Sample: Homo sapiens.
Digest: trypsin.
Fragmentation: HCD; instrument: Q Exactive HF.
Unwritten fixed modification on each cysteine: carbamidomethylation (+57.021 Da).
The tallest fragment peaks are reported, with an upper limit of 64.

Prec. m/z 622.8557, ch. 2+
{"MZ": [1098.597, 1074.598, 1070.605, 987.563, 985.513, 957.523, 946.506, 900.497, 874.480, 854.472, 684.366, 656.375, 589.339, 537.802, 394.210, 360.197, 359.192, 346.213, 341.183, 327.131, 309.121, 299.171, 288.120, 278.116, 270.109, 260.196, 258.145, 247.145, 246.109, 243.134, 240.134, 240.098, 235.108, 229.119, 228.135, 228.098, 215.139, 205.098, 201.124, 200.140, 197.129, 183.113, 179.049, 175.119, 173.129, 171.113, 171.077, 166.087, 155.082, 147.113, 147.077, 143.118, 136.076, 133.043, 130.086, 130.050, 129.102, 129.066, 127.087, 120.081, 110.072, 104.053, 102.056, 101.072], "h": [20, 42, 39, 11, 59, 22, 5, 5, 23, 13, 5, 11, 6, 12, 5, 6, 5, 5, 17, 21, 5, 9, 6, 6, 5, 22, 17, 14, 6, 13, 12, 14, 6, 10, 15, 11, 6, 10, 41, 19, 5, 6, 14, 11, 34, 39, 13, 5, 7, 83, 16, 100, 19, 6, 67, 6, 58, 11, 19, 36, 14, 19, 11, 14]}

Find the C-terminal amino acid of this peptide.
K, lysine.

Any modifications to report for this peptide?
Nope.

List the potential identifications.
GLSLERPTMIK - 0.99

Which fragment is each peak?
| m/z | ion |
|---|---|
| 102.056 | E immonium |
| 104.053 | M immonium |
| 129.102 | y1-H2O |
| 130.086 | y1-NH3 |
| 143.118 | a2 |
| 147.113 | y1 |
| 171.113 | b2 |
| 173.129 | int(LS-CO) |
| 183.113 | int(LS-H2O) |
| 201.124 | int(LS) |
| 215.139 | int(LE-CO) |
| 240.134 | b3-H2O |
| 243.134 | int(LE) |
| 258.145 | b3 |
| 260.196 | y2 |
| 537.802 | y9^2 |
| 589.339 | y5 |
| 656.375 | b6 |
| 854.472 | b8 |
| 874.480 | y7 |
| 957.523 | a9 |
| 985.513 | b9 |
| 987.563 | y8 |
| 1070.605 | a10 |
| 1074.598 | y9 |
| 1098.597 | b10 |